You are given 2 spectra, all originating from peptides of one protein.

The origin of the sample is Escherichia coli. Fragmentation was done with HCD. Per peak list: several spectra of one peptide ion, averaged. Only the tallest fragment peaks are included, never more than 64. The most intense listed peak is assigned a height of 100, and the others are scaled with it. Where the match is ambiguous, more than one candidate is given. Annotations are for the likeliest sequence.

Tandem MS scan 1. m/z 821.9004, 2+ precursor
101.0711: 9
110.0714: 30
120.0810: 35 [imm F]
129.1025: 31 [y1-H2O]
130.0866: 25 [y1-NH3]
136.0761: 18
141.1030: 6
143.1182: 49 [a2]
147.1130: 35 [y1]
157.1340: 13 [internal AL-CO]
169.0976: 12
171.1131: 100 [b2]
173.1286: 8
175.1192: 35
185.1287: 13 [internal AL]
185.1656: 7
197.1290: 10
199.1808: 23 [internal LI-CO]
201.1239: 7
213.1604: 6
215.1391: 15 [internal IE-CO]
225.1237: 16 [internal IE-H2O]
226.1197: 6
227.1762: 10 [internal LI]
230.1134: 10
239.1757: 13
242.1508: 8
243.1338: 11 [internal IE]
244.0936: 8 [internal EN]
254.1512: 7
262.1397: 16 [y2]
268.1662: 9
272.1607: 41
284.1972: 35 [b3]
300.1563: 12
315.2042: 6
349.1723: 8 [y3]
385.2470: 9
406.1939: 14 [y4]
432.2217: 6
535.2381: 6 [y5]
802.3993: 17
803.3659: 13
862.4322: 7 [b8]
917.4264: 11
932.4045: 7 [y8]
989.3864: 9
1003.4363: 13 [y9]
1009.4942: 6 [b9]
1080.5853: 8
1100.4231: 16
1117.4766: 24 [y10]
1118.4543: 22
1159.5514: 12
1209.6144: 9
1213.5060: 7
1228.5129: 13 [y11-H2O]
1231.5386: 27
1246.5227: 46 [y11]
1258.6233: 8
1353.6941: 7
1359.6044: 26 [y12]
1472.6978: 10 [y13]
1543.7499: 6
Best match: VALIENAEFVEGSDK, carrying a sodium ion in place of a proton (+21.982 Da) at an undetermined site
Probability correct: 99%

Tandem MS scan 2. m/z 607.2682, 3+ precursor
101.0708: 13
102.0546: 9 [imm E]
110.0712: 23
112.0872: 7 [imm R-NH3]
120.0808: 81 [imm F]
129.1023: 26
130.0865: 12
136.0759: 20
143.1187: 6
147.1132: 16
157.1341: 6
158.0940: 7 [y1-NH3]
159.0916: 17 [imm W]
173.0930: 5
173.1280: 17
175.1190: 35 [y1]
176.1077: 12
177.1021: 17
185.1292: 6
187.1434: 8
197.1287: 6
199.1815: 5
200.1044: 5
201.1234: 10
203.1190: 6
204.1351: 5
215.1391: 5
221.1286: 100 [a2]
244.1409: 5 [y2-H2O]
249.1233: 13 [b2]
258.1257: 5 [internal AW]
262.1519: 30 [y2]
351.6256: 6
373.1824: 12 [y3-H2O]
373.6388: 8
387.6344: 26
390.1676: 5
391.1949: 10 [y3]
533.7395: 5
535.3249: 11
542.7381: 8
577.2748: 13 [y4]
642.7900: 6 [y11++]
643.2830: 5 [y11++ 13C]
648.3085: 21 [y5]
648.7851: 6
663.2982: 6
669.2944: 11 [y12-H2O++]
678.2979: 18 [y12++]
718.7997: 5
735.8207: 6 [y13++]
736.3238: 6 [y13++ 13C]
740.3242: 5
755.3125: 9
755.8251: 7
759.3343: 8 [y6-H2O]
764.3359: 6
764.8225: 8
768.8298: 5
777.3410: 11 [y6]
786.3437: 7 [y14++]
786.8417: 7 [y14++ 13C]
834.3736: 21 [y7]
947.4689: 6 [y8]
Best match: TFTDAAEVIGEAWESR with a potassium ion in place of a proton (+37.956 Da); the site is not settled
Probability correct: 99%

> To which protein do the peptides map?
Methionine--tRNA ligase (metG, P00959).

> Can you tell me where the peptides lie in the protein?
TFTDAAEVIGEAWESR (421-436), VALIENAEFVEGSDK (583-597).

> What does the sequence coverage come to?
Coverage 5% (31/677 residues).